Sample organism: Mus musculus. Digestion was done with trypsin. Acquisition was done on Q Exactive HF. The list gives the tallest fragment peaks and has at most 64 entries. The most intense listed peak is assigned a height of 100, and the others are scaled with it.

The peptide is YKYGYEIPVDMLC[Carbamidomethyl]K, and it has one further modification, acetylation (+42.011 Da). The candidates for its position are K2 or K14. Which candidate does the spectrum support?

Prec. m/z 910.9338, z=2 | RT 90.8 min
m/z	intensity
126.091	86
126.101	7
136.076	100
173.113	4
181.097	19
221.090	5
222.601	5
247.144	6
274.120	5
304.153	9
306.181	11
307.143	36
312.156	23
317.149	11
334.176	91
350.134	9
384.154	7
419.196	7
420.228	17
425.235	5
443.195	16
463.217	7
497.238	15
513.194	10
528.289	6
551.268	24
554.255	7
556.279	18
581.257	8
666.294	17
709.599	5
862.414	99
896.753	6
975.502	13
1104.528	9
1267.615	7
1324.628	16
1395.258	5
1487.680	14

The ions y(2) at 307.143, b(2) at 334.176 and y(7) at 862.414 fit K2 and not K14. The modification is on K2: YK[Acetyl]YGYEIPVDMLC[Carbamidomethyl]K.

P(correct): 98%
Ion assignments: 126.091 imm K(ac)-NH3 | 136.076 imm Y | 221.090 internal YG | 274.120 internal LC[Carbamidomethyl] | 306.181 a(2) | 307.143 y(2) | 312.156 internal PVD | 317.149 b(2)-NH3 | 334.176 b(2) | 350.134 internal GYE | 384.154 internal YGY | 420.228 y(3) | 443.195 internal PVDM | 463.217 internal GYEI | 497.238 b(3) | 513.194 internal YGYE | 551.268 y(4) | 554.255 b(4) | 556.279 internal PVDML | 666.294 y(5) | 862.414 y(7) | 975.502 y(8) | 1104.528 y(9) | 1267.615 y(10) | 1324.628 y(11) | 1487.680 y(12)